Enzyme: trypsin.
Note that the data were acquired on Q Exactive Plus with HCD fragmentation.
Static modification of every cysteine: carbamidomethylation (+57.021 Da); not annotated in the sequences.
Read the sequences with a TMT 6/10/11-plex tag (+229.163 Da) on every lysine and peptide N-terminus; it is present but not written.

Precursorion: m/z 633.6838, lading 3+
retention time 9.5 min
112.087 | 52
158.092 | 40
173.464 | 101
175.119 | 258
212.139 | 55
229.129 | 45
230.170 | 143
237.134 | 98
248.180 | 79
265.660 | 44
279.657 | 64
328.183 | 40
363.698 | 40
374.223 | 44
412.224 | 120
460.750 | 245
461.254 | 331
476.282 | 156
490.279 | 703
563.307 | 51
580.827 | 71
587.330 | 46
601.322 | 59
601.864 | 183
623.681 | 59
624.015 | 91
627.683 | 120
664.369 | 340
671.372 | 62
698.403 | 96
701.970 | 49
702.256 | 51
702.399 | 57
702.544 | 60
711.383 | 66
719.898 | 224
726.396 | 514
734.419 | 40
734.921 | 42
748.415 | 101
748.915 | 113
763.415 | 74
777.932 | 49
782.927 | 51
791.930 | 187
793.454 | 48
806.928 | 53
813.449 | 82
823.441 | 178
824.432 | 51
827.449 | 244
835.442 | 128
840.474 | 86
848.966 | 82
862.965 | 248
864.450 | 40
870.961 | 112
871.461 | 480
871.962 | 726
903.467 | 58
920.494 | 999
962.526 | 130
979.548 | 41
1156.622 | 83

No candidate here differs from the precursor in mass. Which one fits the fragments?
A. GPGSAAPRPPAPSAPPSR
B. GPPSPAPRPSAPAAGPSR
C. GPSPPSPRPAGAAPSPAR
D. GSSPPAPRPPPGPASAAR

Answer: D (GSSPPAPRPPPGPASAAR). Matched b and y ions stand at 4 for A, 9 for B, 7 for C and 20 for D.

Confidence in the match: 99%
Fragment ions: 112.087 (imm(R-17)); 158.092 (y1-17); 175.119 (y1); 229.129 (y2-17); 230.170 (cleaved tag); 363.698 (y8^2); 374.223 (b2); 412.224 (y9^2); 460.750 (y10^2); 461.254 (b3); 490.279 (b8^2); 587.330 (b10^2); 627.683 (prec-18^3); 664.369 (b12^2); 671.372 (y14^2); 698.403 (a6); 711.383 (y15-17^2); 719.898 (y15^2); 726.396 (b6); 748.415 (b14^2); 748.915 (b14^2 iso1); 763.415 (y16^2); 782.927 (b15-18^2); 791.930 (b15^2); 806.928 (y17^2); 827.449 (b16^2); 862.965 (b17^2); 903.467 (y10-17); 920.494 (y10); 962.526 (b8-17); 979.548 (b8); 1156.622 (b10-17)